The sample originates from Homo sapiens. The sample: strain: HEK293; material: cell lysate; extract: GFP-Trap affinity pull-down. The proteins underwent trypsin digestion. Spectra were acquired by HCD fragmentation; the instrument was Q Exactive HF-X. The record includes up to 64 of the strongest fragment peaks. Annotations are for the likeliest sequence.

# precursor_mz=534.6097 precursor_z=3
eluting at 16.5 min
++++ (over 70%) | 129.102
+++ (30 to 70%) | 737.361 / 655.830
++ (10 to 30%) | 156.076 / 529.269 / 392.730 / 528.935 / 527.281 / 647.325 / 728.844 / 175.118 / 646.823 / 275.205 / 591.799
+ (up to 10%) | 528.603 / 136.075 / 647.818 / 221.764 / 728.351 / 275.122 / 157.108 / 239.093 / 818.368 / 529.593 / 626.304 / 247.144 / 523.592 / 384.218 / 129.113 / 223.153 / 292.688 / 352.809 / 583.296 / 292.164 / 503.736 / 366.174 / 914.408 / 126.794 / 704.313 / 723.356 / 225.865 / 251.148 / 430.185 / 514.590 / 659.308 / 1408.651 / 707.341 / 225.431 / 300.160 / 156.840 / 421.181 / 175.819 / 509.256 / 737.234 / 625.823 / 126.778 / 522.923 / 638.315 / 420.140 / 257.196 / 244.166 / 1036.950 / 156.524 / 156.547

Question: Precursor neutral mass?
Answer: From (m/z − 1.00728) × 3 we get 1600.807 Da.

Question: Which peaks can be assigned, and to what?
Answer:
  129.113 R immonium
  136.075 Y immonium
  157.108 y1-H2O
  175.118 y1
  292.164 b2
  292.688 y4²⁺
  384.218 y6-NH3²⁺
  392.730 y6²⁺
  527.281 y9²⁺
  528.603 parent-H2O³⁺
  528.935 parent-NH3³⁺
  529.269 parent-NH3³⁺ isotope
  583.296 y10-NH3²⁺
  591.799 y10²⁺
  646.823 y11-H2O²⁺
  647.325 y11-NH3²⁺
  655.830 y11²⁺
  728.351 y12-H2O²⁺
  728.844 y12-NH3²⁺
  737.361 y12²⁺
  818.368 b7

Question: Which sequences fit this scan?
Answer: KYQEGPDAERRPR
Confidence: 99%

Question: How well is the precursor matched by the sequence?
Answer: Computed m/z 534.6096, giving +0.2 ppm error.

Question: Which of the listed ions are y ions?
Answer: y1, y4, y6, y9, y10, y11 and y12.

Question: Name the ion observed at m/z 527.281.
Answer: The peak at m/z 527.281 is the ion y9²⁺, which here means the last 9 residues (GPDAERRPR), charge 2+.